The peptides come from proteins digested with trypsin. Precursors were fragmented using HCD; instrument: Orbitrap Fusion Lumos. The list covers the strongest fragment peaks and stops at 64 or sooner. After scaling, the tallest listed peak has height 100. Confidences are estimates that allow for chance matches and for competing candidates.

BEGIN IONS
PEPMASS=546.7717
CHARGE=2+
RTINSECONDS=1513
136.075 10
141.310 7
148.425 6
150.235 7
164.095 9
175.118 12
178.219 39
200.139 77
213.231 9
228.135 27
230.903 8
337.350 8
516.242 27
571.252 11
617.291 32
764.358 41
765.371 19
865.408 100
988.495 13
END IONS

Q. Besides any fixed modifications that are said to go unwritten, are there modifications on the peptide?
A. No, none.

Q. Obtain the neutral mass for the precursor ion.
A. 1091.529 Da. Working: subtract the proton mass 1.00728 from the m/z, then multiply by 2.

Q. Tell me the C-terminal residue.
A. R (arginine).

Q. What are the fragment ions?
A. 175.118 y1 +R, 516.242 y4 +PED, 617.291 y5 +T, 764.358 y6 +F, 865.408 y7 +T, 228.135 b2 +NL, 200.139 a2

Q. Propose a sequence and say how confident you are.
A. NLTFTPEDR (confidence 99%)

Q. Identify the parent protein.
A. Uncharacterized protein (I4F81_012889, A0ACC3CKA9, Pyropia yezoensis), residues 71 to 79.

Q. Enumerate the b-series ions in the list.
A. b2.

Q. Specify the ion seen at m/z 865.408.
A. The peak at m/z 865.408 comes from y7, that is, the last 7 residues (TFTPEDR), charge 1+.